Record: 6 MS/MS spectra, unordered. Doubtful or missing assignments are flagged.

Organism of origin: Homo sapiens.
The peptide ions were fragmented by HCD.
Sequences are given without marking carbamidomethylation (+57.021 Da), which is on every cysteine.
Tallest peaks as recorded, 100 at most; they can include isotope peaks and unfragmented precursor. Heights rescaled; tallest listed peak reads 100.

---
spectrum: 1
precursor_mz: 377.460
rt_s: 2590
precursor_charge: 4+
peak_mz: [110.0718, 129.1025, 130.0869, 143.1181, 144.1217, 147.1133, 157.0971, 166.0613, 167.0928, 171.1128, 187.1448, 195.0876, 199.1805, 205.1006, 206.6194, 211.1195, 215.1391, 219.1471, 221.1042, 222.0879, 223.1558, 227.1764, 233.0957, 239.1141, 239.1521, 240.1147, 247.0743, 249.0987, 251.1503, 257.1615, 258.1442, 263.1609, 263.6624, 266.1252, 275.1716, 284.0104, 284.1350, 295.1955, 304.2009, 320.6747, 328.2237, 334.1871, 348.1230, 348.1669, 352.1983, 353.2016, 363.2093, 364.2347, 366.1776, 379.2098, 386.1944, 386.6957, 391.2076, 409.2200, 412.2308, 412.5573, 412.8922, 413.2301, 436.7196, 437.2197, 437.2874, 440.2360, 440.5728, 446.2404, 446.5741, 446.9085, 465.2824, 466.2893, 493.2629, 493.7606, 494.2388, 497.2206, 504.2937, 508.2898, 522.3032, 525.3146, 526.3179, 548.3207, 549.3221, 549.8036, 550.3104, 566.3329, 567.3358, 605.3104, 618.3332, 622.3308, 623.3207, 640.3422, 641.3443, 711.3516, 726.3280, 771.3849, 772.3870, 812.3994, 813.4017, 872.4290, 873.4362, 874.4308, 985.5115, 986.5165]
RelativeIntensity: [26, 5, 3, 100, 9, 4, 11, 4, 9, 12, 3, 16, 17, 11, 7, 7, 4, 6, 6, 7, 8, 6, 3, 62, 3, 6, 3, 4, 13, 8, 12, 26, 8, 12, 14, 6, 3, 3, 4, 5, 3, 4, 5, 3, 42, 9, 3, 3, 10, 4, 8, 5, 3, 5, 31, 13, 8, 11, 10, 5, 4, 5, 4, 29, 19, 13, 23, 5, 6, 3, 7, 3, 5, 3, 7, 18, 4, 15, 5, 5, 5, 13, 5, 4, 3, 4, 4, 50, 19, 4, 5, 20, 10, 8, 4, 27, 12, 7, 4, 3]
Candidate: GLTHIITMDLHQK, 0.50; else GLTHLITMDLHQK, 0.50
These differ only by I and L, which have the same mass.
Identified fragments under the best match:
m/z 110.0718: imm. H
m/z 129.1025: y1-18
m/z 130.0869: y1-17
m/z 143.1181: a2
m/z 144.1217: a2 isotope
m/z 147.1133: y1
m/z 171.1128: b2
m/z 187.1448: LT-28 internal
m/z 199.1805: II-28 internal
m/z 205.1006: TM-28 internal
m/z 206.6194: y3^2
m/z 211.1195: TH-28 internal
m/z 215.1391: LT internal
m/z 221.1042: TH-18 internal
m/z 223.1558: HI-28 internal
m/z 227.1764: II internal
m/z 233.0957: TM internal
m/z 239.1141: TH internal
m/z 240.1147: TH internal isotope
m/z 247.0743: MD internal
m/z 251.1503: HI internal
m/z 257.1615: y2-18
m/z 258.1442: y2-17
m/z 263.1609: y4^2
m/z 263.6624: y4^2 isotope
m/z 266.1252: HQ internal
m/z 275.1716: y2
m/z 320.6747: y5^2
m/z 328.2237: IIT internal
m/z 334.1871: LTH-18 internal
m/z 348.1230: TMD internal
m/z 352.1983: LTH internal
m/z 353.2016: LTH internal isotope
m/z 364.2347: HII internal
m/z 366.1776: DLH internal
m/z 379.2098: LHQ internal
m/z 386.1944: y6^2
m/z 386.6957: y6^2 isotope
m/z 391.2076: b4-18
m/z 409.2200: b4
m/z 412.2308: y3
m/z 412.5573: y10^3
m/z 412.8922: y10^3 isotope
m/z 413.2301: y10^3 2nd isotope
m/z 436.7196: y7^2
m/z 437.2197: y7^2 isotope
m/z 446.2404: y11^3
m/z 446.5741: y11^3 isotope
m/z 446.9085: y11^3 2nd isotope
m/z 465.2824: LTHI internal
m/z 466.2893: LTHI internal isotope
m/z 493.2629: y8^2
m/z 493.7606: y8^2 isotope
m/z 494.2388: DLHQ internal
m/z 497.2206: MDLH internal
m/z 504.2937: b5-18
m/z 508.2898: y4-17
m/z 522.3032: b5
m/z 525.3146: y4
m/z 526.3179: y4 isotope
m/z 549.8036: y9^2
m/z 550.3104: y9^2 isotope
m/z 618.3332: y10^2
m/z 622.3308: y5-18
m/z 623.3207: y5-17
m/z 640.3422: y5
m/z 641.3443: y5 isotope
m/z 771.3849: y6
m/z 772.3870: y6 isotope
m/z 872.4290: y7
m/z 873.4362: y7 isotope
m/z 985.5115: y8
m/z 986.5165: y8 isotope

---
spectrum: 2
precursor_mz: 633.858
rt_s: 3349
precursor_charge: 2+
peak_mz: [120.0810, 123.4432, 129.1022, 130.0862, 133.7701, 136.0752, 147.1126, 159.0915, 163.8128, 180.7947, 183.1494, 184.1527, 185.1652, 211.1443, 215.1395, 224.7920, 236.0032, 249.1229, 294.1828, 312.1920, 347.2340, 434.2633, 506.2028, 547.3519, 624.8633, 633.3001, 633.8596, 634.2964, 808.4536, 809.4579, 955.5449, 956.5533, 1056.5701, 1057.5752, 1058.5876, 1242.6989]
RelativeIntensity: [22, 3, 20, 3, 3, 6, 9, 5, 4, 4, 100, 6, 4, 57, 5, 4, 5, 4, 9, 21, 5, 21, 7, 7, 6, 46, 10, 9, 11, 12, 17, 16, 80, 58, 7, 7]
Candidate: PLTFNFISSLK, 0.99
Calculated monoisotopic mass: 1265.7020 Da
Identified fragments:
m/z 120.0810: imm. F
m/z 129.1022: y1-18
m/z 130.0862: y1-17
m/z 147.1126: y1
m/z 183.1494: a2
m/z 184.1527: a2 isotope
m/z 211.1443: b2
m/z 215.1395: LT internal
m/z 249.1229: TF internal
m/z 294.1828: b3-18
m/z 312.1920: b3
m/z 347.2340: y3
m/z 434.2633: y4
m/z 547.3519: y5
m/z 624.8633: parent-18^2
m/z 633.8596: parent^2
m/z 808.4536: y7
m/z 1056.5701: y9
m/z 1057.5752: y9 isotope
m/z 1058.5876: y9 2nd isotope

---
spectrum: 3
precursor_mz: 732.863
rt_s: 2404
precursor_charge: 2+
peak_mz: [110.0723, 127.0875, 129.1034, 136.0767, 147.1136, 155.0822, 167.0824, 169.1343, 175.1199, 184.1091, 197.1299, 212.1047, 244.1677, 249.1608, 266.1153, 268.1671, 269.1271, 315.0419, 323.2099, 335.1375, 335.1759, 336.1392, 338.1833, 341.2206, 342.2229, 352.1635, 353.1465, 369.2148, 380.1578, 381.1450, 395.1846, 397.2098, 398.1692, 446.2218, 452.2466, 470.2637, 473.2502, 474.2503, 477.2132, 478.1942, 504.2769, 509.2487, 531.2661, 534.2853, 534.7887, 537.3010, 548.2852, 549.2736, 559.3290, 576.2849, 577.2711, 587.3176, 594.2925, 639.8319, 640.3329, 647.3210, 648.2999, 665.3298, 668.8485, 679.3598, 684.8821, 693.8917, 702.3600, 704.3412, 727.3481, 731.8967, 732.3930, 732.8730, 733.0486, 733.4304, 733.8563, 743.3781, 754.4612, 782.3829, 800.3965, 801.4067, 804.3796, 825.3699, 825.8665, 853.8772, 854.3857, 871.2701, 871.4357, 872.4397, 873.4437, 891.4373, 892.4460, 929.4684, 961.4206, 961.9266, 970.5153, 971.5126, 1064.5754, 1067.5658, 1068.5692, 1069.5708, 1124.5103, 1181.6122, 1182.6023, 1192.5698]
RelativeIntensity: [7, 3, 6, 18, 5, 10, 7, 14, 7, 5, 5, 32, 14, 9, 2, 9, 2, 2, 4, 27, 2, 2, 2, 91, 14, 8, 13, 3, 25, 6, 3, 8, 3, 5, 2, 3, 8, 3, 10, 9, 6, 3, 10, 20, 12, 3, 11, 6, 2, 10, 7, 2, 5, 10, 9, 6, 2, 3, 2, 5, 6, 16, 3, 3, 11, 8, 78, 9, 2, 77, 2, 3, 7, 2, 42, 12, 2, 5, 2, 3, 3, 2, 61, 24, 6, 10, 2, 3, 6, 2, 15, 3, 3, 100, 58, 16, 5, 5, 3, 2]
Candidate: EGPNPVAGSWEPPK, 0.99
Calculated monoisotopic mass: 1463.7045 Da
Identified fragments:
m/z 127.0875: GP-28 internal
m/z 129.1034: y1-18
m/z 147.1136: y1
m/z 155.0822: GP internal
m/z 169.1343: PV-28 internal
m/z 184.1091: PN-28 internal
m/z 197.1299: PV internal
m/z 212.1047: PN internal
m/z 244.1677: y2
m/z 266.1153: b3-18
m/z 268.1671: PVA internal
m/z 269.1271: GPN internal
m/z 323.2099: y3-18
m/z 341.2206: y3
m/z 342.2229: y3 isotope
m/z 380.1578: b4-18
m/z 381.1450: b4-17
m/z 398.1692: b4
m/z 470.2637: y4
m/z 477.2132: b5-18
m/z 478.1942: b5-17
m/z 534.2853: y10^2
m/z 534.7887: y10^2 isotope
m/z 576.2849: b6-18
m/z 577.2711: b6-17
m/z 594.2925: b6
m/z 639.8319: y12^2
m/z 640.3329: y12^2 isotope
m/z 647.3210: b7-18
m/z 648.2999: b7-17
m/z 665.3298: b7
m/z 704.3412: b8-18
m/z 743.3781: y6
m/z 782.3829: y7-18
m/z 800.3965: y7
m/z 801.4067: y7 isotope
m/z 871.4357: y8
m/z 872.4397: y8 isotope
m/z 873.4437: y8 2nd isotope
m/z 970.5153: y9
m/z 971.5126: y9 isotope
m/z 1067.5658: y10
m/z 1068.5692: y10 isotope
m/z 1069.5708: y10 2nd isotope
m/z 1124.5103: b11
m/z 1181.6122: y11

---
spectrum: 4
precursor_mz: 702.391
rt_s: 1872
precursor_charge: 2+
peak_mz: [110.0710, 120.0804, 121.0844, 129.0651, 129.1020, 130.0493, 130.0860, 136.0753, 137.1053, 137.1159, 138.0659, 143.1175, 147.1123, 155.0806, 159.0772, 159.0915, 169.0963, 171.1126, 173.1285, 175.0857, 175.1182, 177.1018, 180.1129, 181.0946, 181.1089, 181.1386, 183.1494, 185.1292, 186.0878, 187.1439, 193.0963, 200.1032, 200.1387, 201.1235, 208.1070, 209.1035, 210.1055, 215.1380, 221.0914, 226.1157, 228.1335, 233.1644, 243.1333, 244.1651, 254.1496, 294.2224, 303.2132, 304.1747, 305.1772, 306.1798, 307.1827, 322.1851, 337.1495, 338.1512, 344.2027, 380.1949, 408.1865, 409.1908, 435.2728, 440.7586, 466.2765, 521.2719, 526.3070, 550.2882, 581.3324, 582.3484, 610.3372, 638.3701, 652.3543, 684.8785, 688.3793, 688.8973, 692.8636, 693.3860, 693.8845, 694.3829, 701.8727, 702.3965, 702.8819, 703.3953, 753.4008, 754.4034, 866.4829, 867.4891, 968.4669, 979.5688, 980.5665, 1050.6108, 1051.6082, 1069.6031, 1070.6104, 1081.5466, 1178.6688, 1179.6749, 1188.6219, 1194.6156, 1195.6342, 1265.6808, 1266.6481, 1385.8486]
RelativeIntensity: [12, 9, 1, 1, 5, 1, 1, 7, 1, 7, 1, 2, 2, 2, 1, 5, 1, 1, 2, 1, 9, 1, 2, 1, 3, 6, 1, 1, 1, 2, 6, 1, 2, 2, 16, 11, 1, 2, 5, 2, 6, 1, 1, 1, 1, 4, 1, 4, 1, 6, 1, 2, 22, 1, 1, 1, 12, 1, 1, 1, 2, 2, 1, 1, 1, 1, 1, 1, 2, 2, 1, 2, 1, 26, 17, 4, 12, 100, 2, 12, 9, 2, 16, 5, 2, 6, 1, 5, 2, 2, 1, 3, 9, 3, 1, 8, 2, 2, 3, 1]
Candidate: QPQAIITWYKR, 0.99
Calculated monoisotopic mass: 1402.7721 Da
Identified fragments:
m/z 136.0753: imm. Y
m/z 159.0915: imm. W
m/z 175.1182: y1
m/z 185.1292: AI internal
m/z 187.1439: IT-28 internal
m/z 200.1032: QA internal
m/z 208.1070: b2-18
m/z 215.1380: IT internal
m/z 226.1157: b2
m/z 303.2132: y2
m/z 337.1495: b3-17
m/z 338.1512: b3-17 isotope
m/z 408.1865: b4-17
m/z 409.1908: b4-17 isotope
m/z 466.2765: y3
m/z 521.2719: b5-17
m/z 638.3701: y10^2
m/z 652.3543: y4
m/z 693.3860: parent-18^2
m/z 693.8845: parent-18^2 isotope
m/z 694.3829: parent-18^2 2nd isotope
m/z 753.4008: y5
m/z 754.4034: y5 isotope
m/z 866.4829: y6
m/z 867.4891: y6 isotope
m/z 979.5688: y7
m/z 980.5665: y7 isotope
m/z 1050.6108: y8
m/z 1051.6082: y8 isotope
m/z 1178.6688: y9
m/z 1179.6749: y9 isotope

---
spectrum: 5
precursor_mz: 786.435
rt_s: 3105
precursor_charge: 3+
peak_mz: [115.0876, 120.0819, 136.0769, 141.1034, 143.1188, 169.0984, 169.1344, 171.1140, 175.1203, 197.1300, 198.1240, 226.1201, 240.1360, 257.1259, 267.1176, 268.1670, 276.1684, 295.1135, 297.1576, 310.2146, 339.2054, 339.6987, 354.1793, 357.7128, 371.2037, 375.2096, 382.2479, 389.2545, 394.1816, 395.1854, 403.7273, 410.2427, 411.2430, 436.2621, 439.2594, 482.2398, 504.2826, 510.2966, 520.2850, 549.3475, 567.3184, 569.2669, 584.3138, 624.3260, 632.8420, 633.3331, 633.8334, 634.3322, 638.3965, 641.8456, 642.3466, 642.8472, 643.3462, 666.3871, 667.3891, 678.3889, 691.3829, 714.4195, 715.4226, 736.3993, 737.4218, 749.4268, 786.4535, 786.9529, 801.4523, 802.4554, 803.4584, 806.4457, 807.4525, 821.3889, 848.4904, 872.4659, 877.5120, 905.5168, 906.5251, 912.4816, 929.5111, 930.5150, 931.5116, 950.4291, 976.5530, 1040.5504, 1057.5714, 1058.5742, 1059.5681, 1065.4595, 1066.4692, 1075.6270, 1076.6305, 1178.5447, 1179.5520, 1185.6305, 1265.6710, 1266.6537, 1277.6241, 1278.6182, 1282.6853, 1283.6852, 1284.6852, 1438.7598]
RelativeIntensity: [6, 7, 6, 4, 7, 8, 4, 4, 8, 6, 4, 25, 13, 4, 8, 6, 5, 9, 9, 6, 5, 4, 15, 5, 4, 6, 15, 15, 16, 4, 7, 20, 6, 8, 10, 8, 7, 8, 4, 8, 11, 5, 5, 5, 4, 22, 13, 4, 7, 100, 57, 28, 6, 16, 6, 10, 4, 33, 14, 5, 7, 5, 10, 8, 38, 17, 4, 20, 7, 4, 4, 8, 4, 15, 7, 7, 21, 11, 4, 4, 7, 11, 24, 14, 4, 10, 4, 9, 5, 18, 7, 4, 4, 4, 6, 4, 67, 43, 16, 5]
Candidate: GLPAAPVLEAGVPQQQSPLDLTR, 0.99
Calculated monoisotopic mass: 2356.2751 Da
Identified fragments:
m/z 141.1034: PA-28 internal
m/z 143.1188: a2
m/z 169.0984: PA internal
m/z 169.1344: PV-28 internal
m/z 171.1140: b2
m/z 175.1203: y1
m/z 197.1300: PV internal
m/z 198.1240: PQ-28 internal
m/z 226.1201: PQ internal
m/z 240.1360: PAA internal
m/z 257.1259: QQ internal
m/z 268.1670: b3
m/z 276.1684: y2
m/z 310.2146: PVL internal
m/z 339.2054: b4
m/z 354.1793: PQQ internal
m/z 357.7128: y6^2
m/z 382.2479: a5
m/z 389.2545: y3
m/z 410.2427: b5
m/z 411.2430: b5 isotope
m/z 439.2594: PVLE internal
m/z 482.2398: PQQQ internal
m/z 504.2826: y4
m/z 510.2966: PVLEA internal
m/z 520.2850: y9-18^2
m/z 549.3475: PAAPVL internal
m/z 567.3184: PVLEAG internal
m/z 584.3138: y10-18^2
m/z 632.8420: y11-18^2
m/z 633.3331: y11-17^2
m/z 633.8334: y11-17^2 isotope
m/z 634.3322: y11-17^2 2nd isotope
m/z 641.8456: y11^2
m/z 642.3466: y11^2 isotope
m/z 642.8472: y11^2 2nd isotope
m/z 643.3462: y11^2 3rd isotope
m/z 691.3829: y12^2
m/z 714.4195: y6
m/z 715.4226: y6 isotope
m/z 801.4523: y7
m/z 802.4554: y7 isotope
m/z 803.4584: y7 2nd isotope
m/z 848.4904: b9
m/z 912.4816: y8-17
m/z 929.5111: y8
m/z 930.5150: y8 isotope
m/z 931.5116: y8 2nd isotope
m/z 976.5530: b11
m/z 1040.5504: y9-17
m/z 1057.5714: y9
m/z 1058.5742: y9 isotope
m/z 1059.5681: y9 2nd isotope
m/z 1075.6270: b12
m/z 1076.6305: b12 isotope
m/z 1185.6305: y10
m/z 1282.6853: y11
m/z 1283.6852: y11 isotope
m/z 1284.6852: y11 2nd isotope

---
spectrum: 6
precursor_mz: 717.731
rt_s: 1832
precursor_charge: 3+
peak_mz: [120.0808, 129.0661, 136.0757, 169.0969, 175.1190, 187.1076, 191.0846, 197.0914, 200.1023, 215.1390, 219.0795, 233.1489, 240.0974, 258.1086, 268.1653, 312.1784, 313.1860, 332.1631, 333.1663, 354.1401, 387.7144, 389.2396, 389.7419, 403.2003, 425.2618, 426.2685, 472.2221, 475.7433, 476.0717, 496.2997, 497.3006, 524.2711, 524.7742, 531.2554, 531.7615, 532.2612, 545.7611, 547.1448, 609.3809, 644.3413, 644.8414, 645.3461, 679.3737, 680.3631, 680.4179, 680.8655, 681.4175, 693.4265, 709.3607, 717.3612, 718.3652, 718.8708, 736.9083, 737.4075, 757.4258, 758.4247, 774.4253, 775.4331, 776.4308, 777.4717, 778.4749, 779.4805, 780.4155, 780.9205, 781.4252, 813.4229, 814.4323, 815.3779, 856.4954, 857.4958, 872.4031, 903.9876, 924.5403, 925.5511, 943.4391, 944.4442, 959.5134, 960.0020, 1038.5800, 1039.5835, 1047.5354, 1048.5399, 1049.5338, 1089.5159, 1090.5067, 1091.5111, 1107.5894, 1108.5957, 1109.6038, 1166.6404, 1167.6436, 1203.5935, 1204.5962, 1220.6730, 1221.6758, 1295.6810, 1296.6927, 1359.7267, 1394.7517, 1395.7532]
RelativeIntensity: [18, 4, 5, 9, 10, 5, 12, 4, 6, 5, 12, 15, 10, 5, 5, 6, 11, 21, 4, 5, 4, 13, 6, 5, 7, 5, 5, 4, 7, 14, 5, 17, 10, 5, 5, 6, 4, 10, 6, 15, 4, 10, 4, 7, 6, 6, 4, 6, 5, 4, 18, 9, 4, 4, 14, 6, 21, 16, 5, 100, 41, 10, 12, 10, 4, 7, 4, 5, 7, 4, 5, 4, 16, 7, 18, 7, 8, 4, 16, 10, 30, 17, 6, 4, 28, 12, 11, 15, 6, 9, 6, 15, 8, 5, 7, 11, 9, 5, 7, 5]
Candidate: M[Oxidation]ALAQLLVEQNFPAIAIHR, 0.99
Calculated monoisotopic mass: 2150.1670 Da
Identified fragments:
m/z 120.0808: imm. F
m/z 169.0969: PA internal
m/z 175.1190: y1
m/z 191.0846: a2
m/z 200.1023: AQ internal
m/z 219.0795: b2
m/z 240.0974: EQ-18 internal
m/z 258.1086: EQ internal
m/z 268.1653: b3-64
m/z 312.1784: y2
m/z 313.1860: LAQ internal
m/z 332.1631: b3
m/z 333.1663: b3 isotope
m/z 389.2396: y7^2
m/z 389.7419: y7^2 isotope
m/z 403.2003: b4
m/z 425.2618: y3
m/z 426.2685: LAQL internal
m/z 496.2997: y4
m/z 497.3006: y4 isotope
m/z 531.2554: b5
m/z 609.3809: y5
m/z 644.3413: b6
m/z 645.3461: b6 isotope
m/z 680.4179: y6
m/z 681.4175: y6 isotope
m/z 693.4265: b7-64
m/z 757.4258: b7
m/z 758.4247: b7 isotope
m/z 777.4717: y7
m/z 778.4749: y7 isotope
m/z 779.4805: y7 2nd isotope
m/z 856.4954: b8
m/z 857.4958: b8 isotope
m/z 924.5403: y8
m/z 925.5511: y8 isotope
m/z 1038.5800: y9
m/z 1039.5835: y9 isotope
m/z 1166.6404: y10
m/z 1167.6436: y10 isotope
m/z 1295.6810: y11
m/z 1296.6927: y11 isotope
m/z 1394.7517: y12
m/z 1395.7532: y12 isotope